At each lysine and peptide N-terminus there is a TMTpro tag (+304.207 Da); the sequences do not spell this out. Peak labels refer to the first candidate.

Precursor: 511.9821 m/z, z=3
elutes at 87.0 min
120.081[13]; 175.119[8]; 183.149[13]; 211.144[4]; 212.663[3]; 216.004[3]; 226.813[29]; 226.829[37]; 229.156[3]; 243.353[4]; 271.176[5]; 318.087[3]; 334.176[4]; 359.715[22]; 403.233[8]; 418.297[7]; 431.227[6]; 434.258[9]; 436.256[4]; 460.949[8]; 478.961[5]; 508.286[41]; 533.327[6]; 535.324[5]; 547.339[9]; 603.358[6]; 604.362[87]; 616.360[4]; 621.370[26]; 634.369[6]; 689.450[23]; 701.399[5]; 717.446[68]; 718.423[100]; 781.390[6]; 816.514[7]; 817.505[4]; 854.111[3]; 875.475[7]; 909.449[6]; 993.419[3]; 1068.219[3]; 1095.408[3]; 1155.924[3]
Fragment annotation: {"175.12": "y1+ +R", "508.29": "y4+ +GYL", "621.37": "y5+ +L", "718.42": "y6+ +P", "359.72": "y6++", "434.26": "b1+ +E", "547.34": "b2+ +L", "604.36": "b3+ +G", "717.45": "b4+ +L", "816.51": "b5+ +V", "271.18": "y2-NH3+", "701.40": "y6-NH3+", "689.45": "a4+", "183.15": "internal PL-CO", "211.14": "internal PL", "334.18": "internal LGY", "431.23": "internal PLGY"}
Putative IDs: {"ELGLVPLGYLR": "99%"}
Mods: only the fixed ones; Calculated monoisotopic mass: 1532.9251 Da; Precursor error: -0.4 ppm; Intensity explained: 70%; Neutral mass: 1532.924 Da; Residues whose order the peaks leave open: G8-L10

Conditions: Peptides were generated by digestion with trypsin. Instrument used: Orbitrap Fusion Lumos.